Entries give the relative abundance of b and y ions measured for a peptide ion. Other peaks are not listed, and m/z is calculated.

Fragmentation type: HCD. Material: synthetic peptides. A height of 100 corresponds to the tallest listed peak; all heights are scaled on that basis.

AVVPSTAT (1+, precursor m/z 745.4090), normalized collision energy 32
120.066 : 2 = y1+
171.113 : 17 = b2+
191.103 : 2 = y2+
270.181 : 9 = b3+
292.150 : 7 = y3+
379.182 : 5 = y4+
476.235 : 100 = y5+
575.304 : 12 = y6+
626.351 : 5 = b7+

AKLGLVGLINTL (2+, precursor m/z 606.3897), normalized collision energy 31
132.102 : 24 = y1+
200.139 : 46 = b2+
233.150 : 100 = y2+
313.223 : 20 = b3+
347.193 : 28 = y3+
483.329 : 19 = b5+
540.842 : 23 = b11++
582.397 : 67 = b6+
639.419 : 17 = b7+
752.503 : 77 = b8+
865.587 : 61 = b9+
979.630 : 54 = b10+

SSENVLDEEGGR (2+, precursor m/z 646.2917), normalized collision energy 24
175.071 : 6 = b2+
232.140 : 2 = y2+
289.162 : 8 = y3+
304.114 : 4 = b3+
418.157 : 12 = b4+
418.204 : 6 = y4+
517.225 : 29 = b5+
547.247 : 14 = y5+
559.260 : 6 = y10++
602.776 : 2 = y11++
630.309 : 6 = b6+
662.274 : 48 = y6+
745.336 : 2 = b7+
775.358 : 100 = y7+
874.427 : 15 = y8+
988.469 : 17 = y9+
1117.512 : 4 = y10+